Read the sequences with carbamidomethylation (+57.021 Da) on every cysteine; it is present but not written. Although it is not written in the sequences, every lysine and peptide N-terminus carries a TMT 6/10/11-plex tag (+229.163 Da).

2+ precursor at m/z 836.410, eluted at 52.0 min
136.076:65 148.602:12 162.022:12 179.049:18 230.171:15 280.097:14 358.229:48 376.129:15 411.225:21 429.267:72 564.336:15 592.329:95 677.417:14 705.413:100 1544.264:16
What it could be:
  QAYLPVVDYNTC	very strong, 99%
Modified residues: only the fixed ones
Chemical formula: C72[13C]4H115N16[15N]O23S
Theoretical neutral mass: 1670.8177 Da
Matched intensity: 92%
Cleavages seen: 6 of 11
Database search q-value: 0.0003
Species: Danio rerio
Measured neutral mass: 1670.805 Da
Peptide ends: one end was not made by the enzyme
Order not shown by the fragments: P5-N10
Labelled peaks: y_1 at 179.049; y_2 at 280.097; b_1 at 358.229; b_2 at 429.267; b_3 at 592.329; b_4 at 705.413; y_3-H2O at 376.129; a_3 at 564.336; a_4 at 677.417; internal-PVVD at 411.225; imm. Y at 136.076; tag ion at 230.171

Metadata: Species: Danio rerio. Sample details: material: liver; time: 21 days exposure. Digestion protease: trypsin. Spectra from Q Exactive.